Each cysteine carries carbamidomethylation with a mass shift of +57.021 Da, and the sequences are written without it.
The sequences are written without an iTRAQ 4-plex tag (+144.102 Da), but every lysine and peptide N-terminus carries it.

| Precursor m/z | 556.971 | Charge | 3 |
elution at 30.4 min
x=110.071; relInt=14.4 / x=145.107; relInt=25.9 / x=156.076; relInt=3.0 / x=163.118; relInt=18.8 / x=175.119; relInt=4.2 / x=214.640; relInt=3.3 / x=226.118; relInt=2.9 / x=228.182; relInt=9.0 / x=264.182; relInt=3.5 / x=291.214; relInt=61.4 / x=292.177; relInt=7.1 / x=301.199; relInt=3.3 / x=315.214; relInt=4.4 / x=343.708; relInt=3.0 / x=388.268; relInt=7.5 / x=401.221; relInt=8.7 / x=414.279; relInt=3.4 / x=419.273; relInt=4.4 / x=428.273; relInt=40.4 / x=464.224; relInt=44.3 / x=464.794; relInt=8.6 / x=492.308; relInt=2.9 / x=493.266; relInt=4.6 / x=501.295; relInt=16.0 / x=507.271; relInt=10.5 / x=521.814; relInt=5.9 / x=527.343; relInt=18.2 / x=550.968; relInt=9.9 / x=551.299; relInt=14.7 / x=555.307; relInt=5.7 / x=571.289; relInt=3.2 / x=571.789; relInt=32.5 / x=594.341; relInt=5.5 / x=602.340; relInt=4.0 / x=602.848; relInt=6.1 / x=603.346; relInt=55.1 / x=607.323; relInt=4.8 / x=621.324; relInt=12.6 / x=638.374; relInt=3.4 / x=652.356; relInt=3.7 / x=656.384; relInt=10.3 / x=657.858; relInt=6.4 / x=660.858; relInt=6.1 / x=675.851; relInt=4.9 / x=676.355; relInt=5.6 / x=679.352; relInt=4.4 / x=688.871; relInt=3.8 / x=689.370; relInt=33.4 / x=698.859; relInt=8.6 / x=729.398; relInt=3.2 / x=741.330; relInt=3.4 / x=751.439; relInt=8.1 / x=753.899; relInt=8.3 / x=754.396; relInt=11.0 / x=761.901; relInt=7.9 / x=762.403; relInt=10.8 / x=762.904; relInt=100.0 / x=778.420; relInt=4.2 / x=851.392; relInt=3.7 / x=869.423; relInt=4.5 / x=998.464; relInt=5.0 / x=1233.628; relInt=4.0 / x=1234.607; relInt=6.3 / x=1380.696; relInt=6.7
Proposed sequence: FGDYNKEVHK - confident, 99%
PTMs: only the fixed ones
Share of listed intensity explained: 56%
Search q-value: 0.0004
Source protein: Ezrin (EZR, P15311)
Protein positions: 134-143
Taxon: Homo sapiens
Measured neutral mass: 1667.891 Da
Fragment assignments:
x=110.071; relInt=14.4; assignment=imm. H / x=145.107; relInt=25.9; assignment=tag ion / x=156.076; relInt=3.0; assignment=? / x=163.118; relInt=18.8; assignment=? / x=175.119; relInt=4.2; assignment=? / x=214.640; relInt=3.3; assignment=y(2) 2+ / x=226.118; relInt=2.9; assignment=? / x=228.182; relInt=9.0; assignment=? / x=264.182; relInt=3.5; assignment=? / x=291.214; relInt=61.4; assignment=y(1) / x=292.177; relInt=7.1; assignment=b(1) / x=301.199; relInt=3.3; assignment=? / x=315.214; relInt=4.4; assignment=? / x=343.708; relInt=3.0; assignment=? / x=388.268; relInt=7.5; assignment=? / x=401.221; relInt=8.7; assignment=? / x=414.279; relInt=3.4; assignment=? / x=419.273; relInt=4.4; assignment=? / x=428.273; relInt=40.4; assignment=y(2) / x=464.224; relInt=44.3; assignment=b(3) / x=464.794; relInt=8.6; assignment=y(5) 2+ / x=492.308; relInt=2.9; assignment=? / x=493.266; relInt=4.6; assignment=? / x=501.295; relInt=16.0; assignment=? / x=507.271; relInt=10.5; assignment=b(6) 2+ / x=521.814; relInt=5.9; assignment=y(6) 2+ / x=527.343; relInt=18.2; assignment=y(3) / x=550.968; relInt=9.9; assignment=parent-H2O 3+ / x=551.299; relInt=14.7; assignment=parent-NH3 3+ / x=555.307; relInt=5.7; assignment=? / x=571.289; relInt=3.2; assignment=? / x=571.789; relInt=32.5; assignment=b(7) 2+ / x=594.341; relInt=5.5; assignment=y(7)-H2O 2+ / x=602.340; relInt=4.0; assignment=? / x=602.848; relInt=6.1; assignment=? / x=603.346; relInt=55.1; assignment=y(7) 2+ / x=607.323; relInt=4.8; assignment=? / x=621.324; relInt=12.6; assignment=b(8) 2+ / x=638.374; relInt=3.4; assignment=y(4)-H2O / x=652.356; relInt=3.7; assignment=? / x=656.384; relInt=10.3; assignment=y(4) / x=657.858; relInt=6.4; assignment=? / x=660.858; relInt=6.1; assignment=y(8) 2+ / x=675.851; relInt=4.9; assignment=? / x=676.355; relInt=5.6; assignment=? / x=679.352; relInt=4.4; assignment=int(YNKE) / x=688.871; relInt=3.8; assignment=? / x=689.370; relInt=33.4; assignment=y(9) 2+ / x=698.859; relInt=8.6; assignment=? / x=729.398; relInt=3.2; assignment=? / x=741.330; relInt=3.4; assignment=b(5) / x=751.439; relInt=8.1; assignment=? / x=753.899; relInt=8.3; assignment=? / x=754.396; relInt=11.0; assignment=? / x=761.901; relInt=7.9; assignment=? / x=762.403; relInt=10.8; assignment=? / x=762.904; relInt=100.0; assignment=? / x=778.420; relInt=4.2; assignment=? / x=851.392; relInt=3.7; assignment=? / x=869.423; relInt=4.5; assignment=? / x=998.464; relInt=5.0; assignment=? / x=1233.628; relInt=4.0; assignment=? / x=1234.607; relInt=6.3; assignment=? / x=1380.696; relInt=6.7; assignment=?

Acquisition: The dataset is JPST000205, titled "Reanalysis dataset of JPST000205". Sample source (organism): Homo sapiens. The sample: strain: HCT116; material: cells; health: colorectal cancer; itraq mix: metastatic clone (116, 117) vs non-metastatic parent clone (114, 115). The sample was digested using trypsin. The data come from LTQ Orbitrap Velos.